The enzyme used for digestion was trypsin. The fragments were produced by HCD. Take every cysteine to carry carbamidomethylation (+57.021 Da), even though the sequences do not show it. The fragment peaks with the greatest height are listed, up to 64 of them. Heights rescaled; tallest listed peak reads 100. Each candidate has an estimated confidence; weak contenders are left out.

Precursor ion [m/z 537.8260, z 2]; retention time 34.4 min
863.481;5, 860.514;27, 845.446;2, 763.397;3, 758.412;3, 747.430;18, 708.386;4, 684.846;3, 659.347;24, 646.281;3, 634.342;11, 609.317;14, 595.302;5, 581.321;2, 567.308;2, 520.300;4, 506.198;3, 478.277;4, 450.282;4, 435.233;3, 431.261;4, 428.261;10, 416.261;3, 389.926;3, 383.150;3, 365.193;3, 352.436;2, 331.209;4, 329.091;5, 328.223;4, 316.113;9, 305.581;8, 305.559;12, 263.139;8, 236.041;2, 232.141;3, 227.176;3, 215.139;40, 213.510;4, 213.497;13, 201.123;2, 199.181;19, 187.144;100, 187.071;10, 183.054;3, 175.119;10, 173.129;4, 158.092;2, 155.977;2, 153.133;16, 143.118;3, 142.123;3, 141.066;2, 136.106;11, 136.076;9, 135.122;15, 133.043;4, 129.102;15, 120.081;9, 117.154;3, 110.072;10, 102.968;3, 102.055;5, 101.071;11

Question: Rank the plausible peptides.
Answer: TLLLNHMVK[+6.0201] (confidence 0.99)

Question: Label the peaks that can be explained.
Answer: y1 = 153.13, y4 = 520.30, y5 = 634.34, y6 = 747.43, y7 = 860.51, b2 = 215.14, b3 = 328.22, y1-H2O = 135.12, y1-NH3 = 136.11, a2 = 187.14, LL-CO internal = 199.18, LL internal = 227.18, LNH internal = 365.19, NHM internal = 383.15, LLNH internal = 478.28, Imm-H = 110.07

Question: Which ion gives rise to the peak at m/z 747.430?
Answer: The signal at m/z 747.430 is annotated y6: the last 6 residues (LNHMVK), charge 1+.

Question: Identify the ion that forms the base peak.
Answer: The signal at m/z 187.144 is annotated a2: the first 2 residues (TL), charge 1+, minus CO.